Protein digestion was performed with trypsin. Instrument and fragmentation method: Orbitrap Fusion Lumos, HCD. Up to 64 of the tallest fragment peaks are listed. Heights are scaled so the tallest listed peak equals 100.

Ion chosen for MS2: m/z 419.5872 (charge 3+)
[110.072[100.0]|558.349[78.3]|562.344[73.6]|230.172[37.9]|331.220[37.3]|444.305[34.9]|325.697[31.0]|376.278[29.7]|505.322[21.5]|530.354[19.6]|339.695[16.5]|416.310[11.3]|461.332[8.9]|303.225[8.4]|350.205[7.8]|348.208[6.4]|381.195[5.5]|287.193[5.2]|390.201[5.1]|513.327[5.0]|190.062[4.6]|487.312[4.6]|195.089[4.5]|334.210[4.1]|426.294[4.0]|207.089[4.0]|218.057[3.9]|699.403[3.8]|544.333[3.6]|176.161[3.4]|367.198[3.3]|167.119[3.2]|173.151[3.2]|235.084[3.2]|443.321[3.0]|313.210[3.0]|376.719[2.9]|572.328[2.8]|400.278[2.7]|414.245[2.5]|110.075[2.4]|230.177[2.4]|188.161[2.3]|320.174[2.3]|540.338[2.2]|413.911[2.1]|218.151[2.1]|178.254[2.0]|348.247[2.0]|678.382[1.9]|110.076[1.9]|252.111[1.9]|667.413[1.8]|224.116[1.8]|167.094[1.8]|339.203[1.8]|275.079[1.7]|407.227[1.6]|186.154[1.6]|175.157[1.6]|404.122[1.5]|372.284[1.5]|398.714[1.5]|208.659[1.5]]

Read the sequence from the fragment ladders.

Precursor m/z 419.5872 at 3+ works out to 1255.740 Da neutral mass.

y ions in order from the C-terminus, measured from water plus a proton (19.018):
y1 376.278: +357.260 = K(+229.16)
y2 505.322: +129.044 = E
y3 562.344: +57.022 = G
y4 699.403: +137.059 = H
The whole peptide (MH+) lies 557.34 above the last y ion, matching a gap (residues unknown)

Stepping through the b ions from the N-terminus, beginning from a proton (1.007):
b1 331.220: +330.213 = T with the terminal +229.16
b2 444.305: +113.085 = L/I
b3 558.349: +114.044 = N

Sequence matched: [+229.1629]-TINHGEK[+229.1629] (theoretical mass 1255.729 Da). The ladders do not distinguish L from I.

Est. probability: 0.99
Fragment assignments: 110.072 (immonium H); 167.094 (internal-HG-CO); 195.089 (internal-HG); 224.116 (internal-NH-CO); 230.172 (intact tag); 252.111 (internal-NH); 303.225 (a1); 331.220 (b1); 339.203 (b4-H2O++); 339.695 (b4-NH3++); 348.208 (b4++); 350.205 (y4++); 376.278 (y1); 376.719 (b5++); 398.714 (y5-NH3++); 407.227 (y5++); 413.911 (prec-NH3+++); 414.245 (prec-NH3+++ isotope); 416.310 (a2); 426.294 (b2-H2O); 444.305 (b2); 487.312 (y2-H2O); 505.322 (y2); 530.354 (a3); 540.338 (b3-H2O); 544.333 (y3-H2O); 558.349 (b3); 562.344 (y3); 678.382 (b4-NH3); 699.403 (y4)